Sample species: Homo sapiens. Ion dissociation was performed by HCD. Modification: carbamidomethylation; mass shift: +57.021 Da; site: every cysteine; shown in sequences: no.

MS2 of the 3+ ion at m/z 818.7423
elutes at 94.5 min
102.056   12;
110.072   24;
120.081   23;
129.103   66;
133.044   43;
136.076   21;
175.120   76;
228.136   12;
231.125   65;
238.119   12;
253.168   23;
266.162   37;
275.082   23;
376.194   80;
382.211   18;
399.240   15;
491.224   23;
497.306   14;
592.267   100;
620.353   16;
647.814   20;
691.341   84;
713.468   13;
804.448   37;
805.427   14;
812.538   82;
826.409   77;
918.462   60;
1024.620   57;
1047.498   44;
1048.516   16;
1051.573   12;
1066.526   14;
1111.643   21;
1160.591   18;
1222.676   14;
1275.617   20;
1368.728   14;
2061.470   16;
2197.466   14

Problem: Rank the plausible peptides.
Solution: KHPSAVTACNLDLENLVTDSNR
Probability correct: 0.99
Other candidates: none

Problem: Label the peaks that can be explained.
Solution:
- 175.120: y1
- 376.194: y3
- 491.224: y4
- 592.267: y5
- 691.341: y6
- 918.462: y8
- 1047.498: y9
- 1160.591: y10
- 1275.617: y11
- 266.162: b2
- 620.353: b6
- 1066.526: b10
- 647.814: b12++
- 1048.516: b10-H2O
- 228.136: NL internal
- 275.082: CN internal
- 102.056: imm. E
- 110.072: imm. H
- 133.044: imm. C(cam)

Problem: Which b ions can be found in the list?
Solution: b2, b6, b10 and b12.

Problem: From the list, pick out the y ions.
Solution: y1, y3, y4, y5, y6, y8, y9, y10 and y11.

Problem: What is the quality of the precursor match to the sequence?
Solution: Calculated m/z 818.7396 implies an error of +3.3 ppm.